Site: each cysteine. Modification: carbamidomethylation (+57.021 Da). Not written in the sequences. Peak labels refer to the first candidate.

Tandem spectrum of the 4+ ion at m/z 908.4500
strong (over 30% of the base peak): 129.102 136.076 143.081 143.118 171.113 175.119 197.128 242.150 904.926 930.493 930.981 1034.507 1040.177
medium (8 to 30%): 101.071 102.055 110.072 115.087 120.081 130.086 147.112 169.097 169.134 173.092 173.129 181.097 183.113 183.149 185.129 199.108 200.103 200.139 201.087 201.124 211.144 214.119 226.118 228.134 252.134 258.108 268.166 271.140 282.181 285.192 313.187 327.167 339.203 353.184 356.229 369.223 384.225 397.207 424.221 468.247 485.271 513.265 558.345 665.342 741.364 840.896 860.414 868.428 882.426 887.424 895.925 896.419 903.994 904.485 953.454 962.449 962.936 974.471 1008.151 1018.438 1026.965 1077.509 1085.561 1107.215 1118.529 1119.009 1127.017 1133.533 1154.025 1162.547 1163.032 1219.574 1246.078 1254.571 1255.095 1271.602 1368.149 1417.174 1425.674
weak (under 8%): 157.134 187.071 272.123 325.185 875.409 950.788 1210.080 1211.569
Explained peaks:
| m/z | ion |
|---|---|
| 175.119 | y1+ |
| 558.345 | y4+ |
| 325.185 | y8+++ |
| 741.364 | y13++ |
| 840.896 | y16++ |
| 904.926 | y17++ |
| 962.449 | y18++ |
| 1026.965 | y19++ |
| 1127.017 | y21++ |
| 1162.547 | y22++ |
| 1368.149 | y27++ |
| 1040.177 | y31+++ |
| 171.113 | b2+ |
| 242.150 | b3+ |
| 313.187 | b4+ |
| 384.225 | b5+ |
| 513.265 | b6+ |
| 953.454 | b11+ |
| 895.925 | y17-H2O++ |
| 896.419 | y17-NH3++ |
| 1018.438 | y19-NH3++ |
| 1118.529 | y21-NH3++ |
| 1154.025 | y22-NH3++ |
| 1210.080 | y23-H2O++ |
| 1246.078 | y24-NH3++ |
| 143.118 | a2+ |
| 285.192 | a4+ |
| 356.229 | a5+ |
| 485.271 | a6+ |
| 200.103 | int GAA |
| 214.119 | int AAA |
| 228.134 | int GGL |
| 271.140 | int GAAA |
| 272.123 | int AAE |
| 101.071 | imm(Q) |
| 102.055 | imm(E) |
| 136.076 | imm(Y) |
Assignment: GLAAAEPTANGGLALASIEDQGAAAGGYCGSRDQVRR (90%)
Precursor error: +2.9 ppm; Explained intensity: 47%; Protein match: Neutral amino acid transporter B(0) (SLC1A5, Q15758); Protein's organism: Homo sapiens; Stretches of unproven order: G1-L2, P7-N10, G12-L15, S17-I18, G22-A24, A25-C29, G30-D33, Q34-R36

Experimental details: Sample species: Homo sapiens. The sample: strain: ZR-75-1; material: cultured breast cancer cells; health: breast carcinoma cell line; method: label-free LC-MS/MS, Q Exactive. Protease: trypsin. Fragmentation type: HCD.